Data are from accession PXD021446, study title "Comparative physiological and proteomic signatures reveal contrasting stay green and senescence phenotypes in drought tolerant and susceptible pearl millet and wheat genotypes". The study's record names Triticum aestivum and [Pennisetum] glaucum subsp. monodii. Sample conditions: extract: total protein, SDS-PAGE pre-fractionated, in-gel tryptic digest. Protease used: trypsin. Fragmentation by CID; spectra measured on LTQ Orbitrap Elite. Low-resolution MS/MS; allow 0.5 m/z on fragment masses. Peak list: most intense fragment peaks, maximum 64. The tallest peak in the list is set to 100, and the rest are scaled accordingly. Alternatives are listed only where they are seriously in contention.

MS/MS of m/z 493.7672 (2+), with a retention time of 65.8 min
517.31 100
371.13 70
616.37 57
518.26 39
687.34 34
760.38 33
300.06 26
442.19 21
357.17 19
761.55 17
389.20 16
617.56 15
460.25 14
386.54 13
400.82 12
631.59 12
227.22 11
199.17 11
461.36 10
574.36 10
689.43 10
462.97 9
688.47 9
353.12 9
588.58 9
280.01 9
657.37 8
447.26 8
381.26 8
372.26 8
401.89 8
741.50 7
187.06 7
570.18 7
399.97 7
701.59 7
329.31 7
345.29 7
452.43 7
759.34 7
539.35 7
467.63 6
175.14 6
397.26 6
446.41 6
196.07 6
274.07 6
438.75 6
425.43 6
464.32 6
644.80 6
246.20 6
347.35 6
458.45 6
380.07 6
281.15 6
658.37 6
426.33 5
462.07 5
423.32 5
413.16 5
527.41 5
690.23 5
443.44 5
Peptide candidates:
1. DALAVGADVR [99%]
Modifications: none | Calculated mass: 985.5193 Da | Mass error: +0.6 ppm | Backbone bonds with an ion: 7 of 9 | Precursor neutral mass: 985.520 Da | Order not fixed by the main ion series: D1-A2, D8-V9
Peak assignments: 175.14 is y1 | 187.06 is b2 | 300.06 is b3 | 353.12 is b4-H2O | 371.13 is b4 | 389.20 is y3 | 400.82 is y8++ | 442.19 is y4-H2O | 460.25 is y4 | 517.31 is y5 | 518.26 is y5 13C | 527.41 is b6 | 616.37 is y6 | 617.56 is y6 13C | 687.34 is y7 | 688.47 is y7 13C